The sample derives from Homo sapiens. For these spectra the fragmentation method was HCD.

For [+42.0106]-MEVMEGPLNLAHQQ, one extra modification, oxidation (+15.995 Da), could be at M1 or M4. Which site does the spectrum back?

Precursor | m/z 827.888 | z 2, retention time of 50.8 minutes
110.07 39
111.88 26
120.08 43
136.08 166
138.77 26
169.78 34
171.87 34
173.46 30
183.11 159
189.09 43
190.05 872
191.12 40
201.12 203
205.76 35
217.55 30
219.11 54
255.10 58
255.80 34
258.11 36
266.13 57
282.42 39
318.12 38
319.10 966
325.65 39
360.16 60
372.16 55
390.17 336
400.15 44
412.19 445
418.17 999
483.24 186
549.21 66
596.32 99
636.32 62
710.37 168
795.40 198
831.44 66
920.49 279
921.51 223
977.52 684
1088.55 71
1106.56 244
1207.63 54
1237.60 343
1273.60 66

Answer: M1 ([+42.0106]-M[+15.9949]EVMEGPLNLAHQQ). It is M1, and not M4, that fits b1 at 190.05, b2 at 319.10 and b3 at 418.17.

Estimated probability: 99%
Fragment assignments:
  110.07 imm(H)
  190.05 b1
  255.10 b2-CH4SO
  258.11 y2-NH3
  266.13 HQ internal
  318.12 MEG internal
  319.10 b2
  360.16 EVM internal
  390.17 a3
  400.15 b3-H2O
  412.19 y3
  418.17 b3
  483.24 y4
  549.21 b4
  596.32 y5
  710.37 y6
  920.49 y8
  977.52 y9
  1088.55 y10-H2O
  1106.56 y10
  1237.60 y11